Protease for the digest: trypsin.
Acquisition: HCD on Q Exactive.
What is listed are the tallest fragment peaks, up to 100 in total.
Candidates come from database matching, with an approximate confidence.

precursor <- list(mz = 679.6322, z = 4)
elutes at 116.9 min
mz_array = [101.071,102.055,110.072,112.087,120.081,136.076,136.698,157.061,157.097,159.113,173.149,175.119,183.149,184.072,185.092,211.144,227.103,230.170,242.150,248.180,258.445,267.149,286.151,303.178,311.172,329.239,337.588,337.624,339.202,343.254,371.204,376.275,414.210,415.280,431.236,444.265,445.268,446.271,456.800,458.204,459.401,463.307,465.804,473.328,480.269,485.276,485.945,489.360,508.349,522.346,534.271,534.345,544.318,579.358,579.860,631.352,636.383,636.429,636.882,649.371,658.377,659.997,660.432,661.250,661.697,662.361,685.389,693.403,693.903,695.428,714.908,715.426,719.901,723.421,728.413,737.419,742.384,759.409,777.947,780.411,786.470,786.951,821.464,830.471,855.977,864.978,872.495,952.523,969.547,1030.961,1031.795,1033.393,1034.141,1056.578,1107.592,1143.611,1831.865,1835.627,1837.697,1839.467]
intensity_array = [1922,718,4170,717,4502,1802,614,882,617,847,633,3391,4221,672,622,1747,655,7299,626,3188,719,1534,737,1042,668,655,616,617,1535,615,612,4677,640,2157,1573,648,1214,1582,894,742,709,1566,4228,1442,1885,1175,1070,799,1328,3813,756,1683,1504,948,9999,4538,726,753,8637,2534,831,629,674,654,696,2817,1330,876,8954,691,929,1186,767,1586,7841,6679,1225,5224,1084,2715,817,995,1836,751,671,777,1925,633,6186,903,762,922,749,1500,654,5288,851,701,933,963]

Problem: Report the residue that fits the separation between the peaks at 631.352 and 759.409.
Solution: The gap amounts to 128.057; the matching residue is glutamine (Q) at residue mass 128.059.

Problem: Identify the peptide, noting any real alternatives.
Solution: {"[+229.1629]-LK[+229.1629]ETIDNNSVSSPLQSLQQR": "99%"}

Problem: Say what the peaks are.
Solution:
  579.860 b6(2+)
  693.903 b8(2+)
  636.882 b7(2+)
  728.413 b9-H2O(2+)
  230.170 cleaved tag
  737.419 b9(2+)
  969.547 y8
  1143.611 y10
  759.409 y6
  631.352 y5
  465.804 b4(2+)
  183.149 PL-CO internal
  522.346 b5(2+)
  175.119 y1
  415.280 b3(2+)
  872.495 y7
  101.071 imm(Q)
  821.464 b11-H2O(2+)
  211.144 PL internal
  431.236 y3
  339.202 PLQ internal
  544.318 y4
  1056.578 y9
  685.389 b8-NH3(2+)
  742.384 y6-NH3
  485.276 y8(2+)
  777.947 b10-H2O(2+)
  303.178 y2
  786.951 b10(2+)
  456.800 b4-H2O(2+)
  864.978 b12-H2O(2+)
  830.471 b11(2+)
  286.151 y2-NH3
  102.055 imm(E)
  112.087 imm(R-NH3)
  414.210 y3-NH3
  952.523 y8-NH3
  242.150 LQ internal
  185.092 SP internal
  157.097 SP-CO internal
  343.254 b1
  371.204 y6-H2O(2+)

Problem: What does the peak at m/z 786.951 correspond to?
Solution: m/z 786.951 is b10(2+): the first 10 residues (LKETIDNNSV), charge 2+.

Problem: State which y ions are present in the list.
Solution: y1, y2, y3, y4, y5, y6, y7, y8, y9 and y10.